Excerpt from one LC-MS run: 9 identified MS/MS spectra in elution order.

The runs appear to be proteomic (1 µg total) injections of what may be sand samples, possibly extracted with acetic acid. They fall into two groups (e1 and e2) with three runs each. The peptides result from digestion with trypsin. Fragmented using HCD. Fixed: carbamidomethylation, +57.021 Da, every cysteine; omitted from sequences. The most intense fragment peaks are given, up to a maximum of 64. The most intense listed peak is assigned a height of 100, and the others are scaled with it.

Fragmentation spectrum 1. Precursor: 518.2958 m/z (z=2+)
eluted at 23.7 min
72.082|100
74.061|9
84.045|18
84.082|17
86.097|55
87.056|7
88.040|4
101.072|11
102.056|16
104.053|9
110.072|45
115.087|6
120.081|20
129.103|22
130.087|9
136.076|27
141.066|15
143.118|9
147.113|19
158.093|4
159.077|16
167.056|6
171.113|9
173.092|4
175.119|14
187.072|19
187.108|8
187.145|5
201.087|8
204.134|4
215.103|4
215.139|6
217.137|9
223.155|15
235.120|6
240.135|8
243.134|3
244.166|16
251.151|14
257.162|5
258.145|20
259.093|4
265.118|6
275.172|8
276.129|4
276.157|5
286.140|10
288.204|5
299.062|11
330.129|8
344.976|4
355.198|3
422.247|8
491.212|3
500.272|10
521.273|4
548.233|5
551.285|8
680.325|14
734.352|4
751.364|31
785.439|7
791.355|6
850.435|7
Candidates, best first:
1) HLGIIEEPK | 90%
Peaks accounted for:
72.082|100 = ?
74.061|9 = ?
84.045|18 = E-H2O immonium
84.082|17 = K-NH3 immonium
86.097|55 = L/I immonium
87.056|7 = ?
88.040|4 = ?
101.072|11 = ?
102.056|16 = E immonium
104.053|9 = ?
110.072|45 = H immonium
115.087|6 = ?
120.081|20 = ?
129.103|22 = y1-H2O
130.087|9 = y1-NH3
136.076|27 = ?
141.066|15 = ?
143.118|9 = ?
147.113|19 = y1
158.093|4 = ?
159.077|16 = ?
167.056|6 = ?
171.113|9 = ?
173.092|4 = ?
175.119|14 = ?
187.072|19 = ?
187.108|8 = ?
187.145|5 = ?
201.087|8 = ?
204.134|4 = ?
215.103|4 = ?
215.139|6 = ?
217.137|9 = ?
223.155|15 = a2
235.120|6 = ?
240.135|8 = ?
243.134|3 = ?
244.166|16 = y2
251.151|14 = b2
257.162|5 = ?
258.145|20 = ?
259.093|4 = ?
265.118|6 = ?
275.172|8 = ?
276.129|4 = ?
276.157|5 = ?
286.140|10 = ?
288.204|5 = ?
299.062|11 = ?
330.129|8 = ?
344.976|4 = ?
355.198|3 = y3-H2O
422.247|8 = ?
491.212|3 = ?
500.272|10 = ?
521.273|4 = ?
548.233|5 = ?
551.285|8 = ?
680.325|14 = ?
734.352|4 = ?
751.364|31 = ?
785.439|7 = y7
791.355|6 = ?
850.435|7 = ?
Likely co-fragmented peptide: ADVAEEFQK, 2+, precursor 518.75. Ions: 187.072: b2, 275.172: y2, 286.140: b3, 551.285: y4, 680.325: y5, 751.364: y6, 850.435: y7

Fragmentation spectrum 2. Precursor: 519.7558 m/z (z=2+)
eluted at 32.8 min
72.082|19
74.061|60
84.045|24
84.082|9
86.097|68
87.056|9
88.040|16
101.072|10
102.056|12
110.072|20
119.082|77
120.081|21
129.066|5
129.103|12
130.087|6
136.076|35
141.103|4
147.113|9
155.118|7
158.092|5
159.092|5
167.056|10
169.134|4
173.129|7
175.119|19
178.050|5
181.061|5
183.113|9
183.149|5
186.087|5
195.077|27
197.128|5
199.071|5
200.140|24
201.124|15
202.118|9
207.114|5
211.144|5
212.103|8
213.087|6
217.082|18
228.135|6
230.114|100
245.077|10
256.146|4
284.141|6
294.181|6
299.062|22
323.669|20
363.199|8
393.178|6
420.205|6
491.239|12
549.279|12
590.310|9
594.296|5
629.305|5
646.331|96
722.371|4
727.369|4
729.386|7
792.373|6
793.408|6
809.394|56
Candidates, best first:
1) TQYPWTSR | 99%
Peaks accounted for:
72.082|19 = ?
74.061|60 = a1
84.045|24 = Q-NH3 immonium
84.082|9 = ?
86.097|68 = ?
87.056|9 = ?
88.040|16 = ?
101.072|10 = Q immonium
102.056|12 = ?
110.072|20 = ?
119.082|77 = ?
120.081|21 = ?
129.066|5 = ?
129.103|12 = ?
130.087|6 = ?
136.076|35 = Y immonium
141.103|4 = ?
147.113|9 = ?
155.118|7 = ?
158.092|5 = y1-NH3
159.092|5 = W immonium
167.056|10 = ?
169.134|4 = ?
173.129|7 = ?
175.119|19 = y1
178.050|5 = ?
181.061|5 = ?
183.113|9 = ?
183.149|5 = ?
186.087|5 = ?
195.077|27 = ?
197.128|5 = ?
199.071|5 = ?
200.140|24 = ?
201.124|15 = ?
202.118|9 = a2
207.114|5 = ?
211.144|5 = ?
212.103|8 = b2-H2O
213.087|6 = b2-NH3
217.082|18 = ?
228.135|6 = ?
230.114|100 = b2
245.077|10 = ?
256.146|4 = internal PW-CO
284.141|6 = internal PW
294.181|6 = ?
299.062|22 = ?
323.669|20 = y5 2+
363.199|8 = y3
393.178|6 = b3
420.205|6 = ?
491.239|12 = ?
549.279|12 = y4
590.310|9 = ?
594.296|5 = ?
629.305|5 = y5-NH3
646.331|96 = y5
722.371|4 = ?
727.369|4 = ?
729.386|7 = ?
792.373|6 = y6-NH3
793.408|6 = ?
809.394|56 = y6

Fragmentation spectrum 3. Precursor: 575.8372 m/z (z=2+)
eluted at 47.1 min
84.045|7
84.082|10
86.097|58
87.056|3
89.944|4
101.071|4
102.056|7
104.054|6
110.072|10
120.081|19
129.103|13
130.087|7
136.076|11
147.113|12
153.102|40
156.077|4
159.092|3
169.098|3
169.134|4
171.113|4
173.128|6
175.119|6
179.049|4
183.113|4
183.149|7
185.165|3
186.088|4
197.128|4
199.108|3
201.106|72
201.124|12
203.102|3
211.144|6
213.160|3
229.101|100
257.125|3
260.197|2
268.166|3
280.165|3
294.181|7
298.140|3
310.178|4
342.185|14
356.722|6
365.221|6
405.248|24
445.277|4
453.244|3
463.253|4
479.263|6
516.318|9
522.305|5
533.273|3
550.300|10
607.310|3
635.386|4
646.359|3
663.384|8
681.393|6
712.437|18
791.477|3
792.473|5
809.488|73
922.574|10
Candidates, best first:
1) PMLPPVANALK | 99%
Peaks accounted for:
84.045|7 = ?
84.082|10 = K-NH3 immonium
86.097|58 = L/I immonium
87.056|3 = N immonium
89.944|4 = ?
101.071|4 = ?
102.056|7 = ?
104.054|6 = M immonium
110.072|10 = ?
120.081|19 = ?
129.103|13 = y1-H2O
130.087|7 = y1-NH3
136.076|11 = ?
147.113|12 = y1
153.102|40 = ?
156.077|4 = ?
159.092|3 = ?
169.098|3 = ?
169.134|4 = internal PV-CO
171.113|4 = internal VA
173.128|6 = ?
175.119|6 = ?
179.049|4 = ?
183.113|4 = ?
183.149|7 = internal LP-CO
185.165|3 = ?
186.088|4 = internal AN
197.128|4 = internal PV
199.108|3 = ?
201.106|72 = a2
201.124|12 = ?
203.102|3 = ?
211.144|6 = internal LP
213.160|3 = ?
229.101|100 = b2
257.125|3 = internal ANA
260.197|2 = y2
268.166|3 = internal PVA
280.165|3 = ?
294.181|7 = internal PPV
298.140|3 = ?
310.178|4 = ?
342.185|14 = b3
356.722|6 = y7 2+
365.221|6 = internal PPVA
405.248|24 = y8 2+
445.277|4 = y4
453.244|3 = internal PVANA
463.253|4 = ?
479.263|6 = internal PPVAN
516.318|9 = y5
522.305|5 = ?
533.273|3 = ?
550.300|10 = internal PPVANA
607.310|3 = ?
635.386|4 = ?
646.359|3 = ?
663.384|8 = ?
681.393|6 = ?
712.437|18 = y7
791.477|3 = ?
792.473|5 = ?
809.488|73 = y8
922.574|10 = y9

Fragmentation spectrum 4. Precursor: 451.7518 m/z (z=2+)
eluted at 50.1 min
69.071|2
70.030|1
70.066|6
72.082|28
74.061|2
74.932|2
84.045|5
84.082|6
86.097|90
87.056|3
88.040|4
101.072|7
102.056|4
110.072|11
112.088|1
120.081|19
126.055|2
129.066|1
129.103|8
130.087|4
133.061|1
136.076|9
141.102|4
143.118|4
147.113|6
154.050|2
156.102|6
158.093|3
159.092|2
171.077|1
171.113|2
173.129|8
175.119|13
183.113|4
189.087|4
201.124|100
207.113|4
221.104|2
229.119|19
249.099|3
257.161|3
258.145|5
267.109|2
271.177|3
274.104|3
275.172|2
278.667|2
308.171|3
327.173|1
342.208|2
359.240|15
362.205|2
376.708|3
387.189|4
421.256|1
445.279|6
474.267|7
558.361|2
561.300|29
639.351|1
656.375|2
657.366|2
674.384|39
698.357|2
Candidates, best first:
1) DILSDALR | 99%
Peaks accounted for:
69.071|2 = ?
70.030|1 = ?
70.066|6 = ?
72.082|28 = ?
74.061|2 = ?
74.932|2 = ?
84.045|5 = ?
84.082|6 = ?
86.097|90 = L/I immonium
87.056|3 = ?
88.040|4 = a1
101.072|7 = ?
102.056|4 = ?
110.072|11 = ?
112.088|1 = R-NH3 immonium
120.081|19 = ?
126.055|2 = ?
129.066|1 = ?
129.103|8 = ?
130.087|4 = ?
133.061|1 = ?
136.076|9 = ?
141.102|4 = ?
143.118|4 = ?
147.113|6 = ?
154.050|2 = ?
156.102|6 = ?
158.093|3 = y1-NH3
159.092|2 = ?
171.077|1 = ?
171.113|2 = ?
173.129|8 = ?
175.119|13 = y1
183.113|4 = ?
189.087|4 = ?
201.124|100 = a2
207.113|4 = ?
221.104|2 = ?
229.119|19 = b2
249.099|3 = ?
257.161|3 = ?
258.145|5 = ?
267.109|2 = ?
271.177|3 = y2-NH3
274.104|3 = internal SDA
275.172|2 = ?
278.667|2 = ?
308.171|3 = ?
327.173|1 = ?
342.208|2 = ?
359.240|15 = y3
362.205|2 = ?
376.708|3 = ?
387.189|4 = internal LSDA
421.256|1 = ?
445.279|6 = ?
474.267|7 = y4
558.361|2 = ?
561.300|29 = y5
639.351|1 = ?
656.375|2 = y6-H2O
657.366|2 = ?
674.384|39 = y6
698.357|2 = ?

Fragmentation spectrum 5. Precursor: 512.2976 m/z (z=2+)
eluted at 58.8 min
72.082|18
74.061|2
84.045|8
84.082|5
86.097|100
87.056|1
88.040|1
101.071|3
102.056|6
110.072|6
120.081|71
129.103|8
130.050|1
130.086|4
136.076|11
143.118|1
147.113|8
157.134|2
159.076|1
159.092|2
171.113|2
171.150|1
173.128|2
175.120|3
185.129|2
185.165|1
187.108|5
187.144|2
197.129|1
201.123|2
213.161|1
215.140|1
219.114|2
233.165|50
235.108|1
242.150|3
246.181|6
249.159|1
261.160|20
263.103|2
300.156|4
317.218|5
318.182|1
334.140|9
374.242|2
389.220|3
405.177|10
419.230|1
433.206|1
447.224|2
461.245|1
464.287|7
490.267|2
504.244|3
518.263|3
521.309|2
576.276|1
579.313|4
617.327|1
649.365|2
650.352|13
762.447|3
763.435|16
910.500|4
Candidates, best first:
1) LFIADFAVK | 99%
Peaks accounted for:
72.082|18 = V immonium
74.061|2 = ?
84.045|8 = ?
84.082|5 = K-NH3 immonium
86.097|100 = L/I immonium
87.056|1 = ?
88.040|1 = D immonium
101.071|3 = ?
102.056|6 = ?
110.072|6 = ?
120.081|71 = F immonium
129.103|8 = y1-H2O
130.050|1 = ?
130.086|4 = y1-NH3
136.076|11 = ?
143.118|1 = internal AV-CO
147.113|8 = y1
157.134|2 = internal IA-CO
159.076|1 = ?
159.092|2 = ?
171.113|2 = internal AV
171.150|1 = ?
173.128|2 = ?
175.120|3 = ?
185.129|2 = internal IA
185.165|1 = ?
187.108|5 = ?
187.144|2 = ?
197.129|1 = ?
201.123|2 = ?
213.161|1 = ?
215.140|1 = ?
219.114|2 = internal FA
233.165|50 = a2
235.108|1 = internal DF-CO
242.150|3 = ?
246.181|6 = y2
249.159|1 = ?
261.160|20 = b2
263.103|2 = internal DF
300.156|4 = internal IAD
317.218|5 = y3
318.182|1 = internal FAV
334.140|9 = internal ADF
374.242|2 = b3
389.220|3 = ?
405.177|10 = internal ADFA
419.230|1 = ?
433.206|1 = internal DFAV
447.224|2 = internal FIAD
461.245|1 = ?
464.287|7 = y4
490.267|2 = ?
504.244|3 = ?
518.263|3 = ?
521.309|2 = ?
576.276|1 = ?
579.313|4 = y5
617.327|1 = ?
649.365|2 = ?
650.352|13 = y6
762.447|3 = ?
763.435|16 = y7
910.500|4 = y8

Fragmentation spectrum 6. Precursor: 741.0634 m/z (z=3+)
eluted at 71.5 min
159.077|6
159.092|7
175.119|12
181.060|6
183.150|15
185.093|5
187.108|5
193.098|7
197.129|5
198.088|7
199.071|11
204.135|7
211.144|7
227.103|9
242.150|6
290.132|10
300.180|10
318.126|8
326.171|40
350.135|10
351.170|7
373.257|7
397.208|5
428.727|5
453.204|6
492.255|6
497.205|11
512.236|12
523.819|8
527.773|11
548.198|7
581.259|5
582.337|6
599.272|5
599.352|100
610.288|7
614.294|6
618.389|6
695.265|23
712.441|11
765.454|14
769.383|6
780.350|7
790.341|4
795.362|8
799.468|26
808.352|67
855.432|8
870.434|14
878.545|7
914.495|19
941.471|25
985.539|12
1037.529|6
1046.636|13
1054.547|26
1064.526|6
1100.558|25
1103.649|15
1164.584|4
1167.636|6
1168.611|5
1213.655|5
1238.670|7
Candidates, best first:
1) SPINMAQLQAIIATEENHIK | 90%
Peaks accounted for:
159.077|6 = ?
159.092|7 = ?
175.119|12 = ?
181.060|6 = ?
183.150|15 = ?
185.093|5 = b2
187.108|5 = ?
193.098|7 = ?
197.129|5 = ?
198.088|7 = ?
199.071|11 = ?
204.135|7 = ?
211.144|7 = ?
227.103|9 = ?
242.150|6 = ?
290.132|10 = ?
300.180|10 = ?
318.126|8 = ?
326.171|40 = ?
350.135|10 = ?
351.170|7 = ?
373.257|7 = ?
397.208|5 = ?
428.727|5 = ?
453.204|6 = ?
492.255|6 = ?
497.205|11 = ?
512.236|12 = ?
523.819|8 = ?
527.773|11 = y9 2+
548.198|7 = ?
581.259|5 = ?
582.337|6 = ?
599.272|5 = ?
599.352|100 = ?
610.288|7 = ?
614.294|6 = b6
618.389|6 = ?
695.265|23 = ?
712.441|11 = ?
765.454|14 = ?
769.383|6 = y6
780.350|7 = ?
790.341|4 = ?
795.362|8 = ?
799.468|26 = ?
808.352|67 = ?
855.432|8 = b8
870.434|14 = y7
878.545|7 = ?
914.495|19 = ?
941.471|25 = y8
985.539|12 = ?
1037.529|6 = b10-NH3
1046.636|13 = ?
1054.547|26 = b10
1064.526|6 = ?
1100.558|25 = ?
1103.649|15 = ?
1164.584|4 = ?
1167.636|6 = b11
1168.611|5 = ?
1213.655|5 = ?
1238.670|7 = y11

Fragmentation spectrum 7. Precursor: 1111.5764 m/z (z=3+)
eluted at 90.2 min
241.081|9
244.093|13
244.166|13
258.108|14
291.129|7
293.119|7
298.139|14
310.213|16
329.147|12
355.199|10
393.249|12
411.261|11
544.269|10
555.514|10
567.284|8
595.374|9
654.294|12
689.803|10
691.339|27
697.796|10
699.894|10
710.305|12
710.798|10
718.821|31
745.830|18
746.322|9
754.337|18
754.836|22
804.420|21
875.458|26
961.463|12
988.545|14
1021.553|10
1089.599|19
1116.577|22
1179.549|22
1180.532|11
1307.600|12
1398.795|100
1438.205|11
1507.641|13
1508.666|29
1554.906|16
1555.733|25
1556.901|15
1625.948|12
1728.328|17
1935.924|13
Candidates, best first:
1) AFITHGGYNSMQEAISAGVPLVTIALFGDQPK | 90%
Peaks accounted for:
241.081|9 = ?
244.093|13 = internal DQ
244.166|13 = y2
258.108|14 = internal QE
291.129|7 = ?
293.119|7 = ?
298.139|14 = ?
310.213|16 = internal VPL
329.147|12 = internal QEA
355.199|10 = y3-NH3
393.249|12 = ?
411.261|11 = internal PLVT
544.269|10 = y5
555.514|10 = ?
567.284|8 = ?
595.374|9 = ?
654.294|12 = b12 2+
689.803|10 = ?
691.339|27 = y6
697.796|10 = ?
699.894|10 = y13 2+
710.305|12 = b13-NH3 2+
710.798|10 = ?
718.821|31 = b13 2+
745.830|18 = b14-NH3 2+
746.322|9 = ?
754.337|18 = b14 2+
754.836|22 = b14 2+ isotope
804.420|21 = y7
875.458|26 = y8
961.463|12 = b9
988.545|14 = y9
1021.553|10 = ?
1089.599|19 = y10
1116.577|22 = ?
1179.549|22 = ?
1180.532|11 = ?
1307.600|12 = b12
1398.795|100 = y13
1438.205|11 = ?
1507.641|13 = b14
1508.666|29 = ?
1554.906|16 = y15
1555.733|25 = ?
1556.901|15 = ?
1625.948|12 = y16
1728.328|17 = ?
1935.924|13 = ?

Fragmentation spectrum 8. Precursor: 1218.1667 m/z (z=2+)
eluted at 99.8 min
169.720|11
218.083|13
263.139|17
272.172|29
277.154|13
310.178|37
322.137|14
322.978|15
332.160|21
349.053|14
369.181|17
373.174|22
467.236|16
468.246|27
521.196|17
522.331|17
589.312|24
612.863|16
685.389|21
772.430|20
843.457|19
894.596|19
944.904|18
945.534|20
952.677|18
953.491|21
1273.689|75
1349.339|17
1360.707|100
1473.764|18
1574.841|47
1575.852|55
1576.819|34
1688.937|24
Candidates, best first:
1) VYSAVDLLTLSPLGYASYLVYK | 90%
Peaks accounted for:
169.720|11 = ?
218.083|13 = ?
263.139|17 = b2
272.172|29 = ?
277.154|13 = internal YL
310.178|37 = y2
322.137|14 = ?
322.978|15 = ?
332.160|21 = b3-H2O
349.053|14 = ?
369.181|17 = ?
373.174|22 = internal SAVD
467.236|16 = ?
468.246|27 = ?
521.196|17 = ?
522.331|17 = y4
589.312|24 = ?
612.863|16 = ?
685.389|21 = y5
772.430|20 = y6
843.457|19 = y7
894.596|19 = ?
944.904|18 = ?
945.534|20 = ?
952.677|18 = ?
953.491|21 = ?
1273.689|75 = y11
1349.339|17 = ?
1360.707|100 = y12
1473.764|18 = ?
1574.841|47 = y14
1575.852|55 = y14 isotope
1576.819|34 = ?
1688.937|24 = ?

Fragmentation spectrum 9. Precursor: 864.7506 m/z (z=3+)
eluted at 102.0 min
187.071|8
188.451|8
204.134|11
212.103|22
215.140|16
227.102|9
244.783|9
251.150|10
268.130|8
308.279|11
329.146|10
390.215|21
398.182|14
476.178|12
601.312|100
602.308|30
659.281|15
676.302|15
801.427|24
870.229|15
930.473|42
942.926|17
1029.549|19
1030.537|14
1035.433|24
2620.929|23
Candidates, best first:
1) PESTNFTEEITQWVESLPNWGK | 90%
Peaks accounted for:
187.071|8 = ?
188.451|8 = ?
204.134|11 = y2
212.103|22 = internal PN
215.140|16 = internal IT
227.102|9 = b2
244.783|9 = ?
251.150|10 = ?
268.130|8 = ?
308.279|11 = ?
329.146|10 = ?
390.215|21 = y3
398.182|14 = internal PNW
476.178|12 = ?
601.312|100 = y5
602.308|30 = ?
659.281|15 = ?
676.302|15 = b6
801.427|24 = y7
870.229|15 = ?
930.473|42 = y8
942.926|17 = ?
1029.549|19 = y9
1030.537|14 = ?
1035.433|24 = b9
2620.929|23 = ?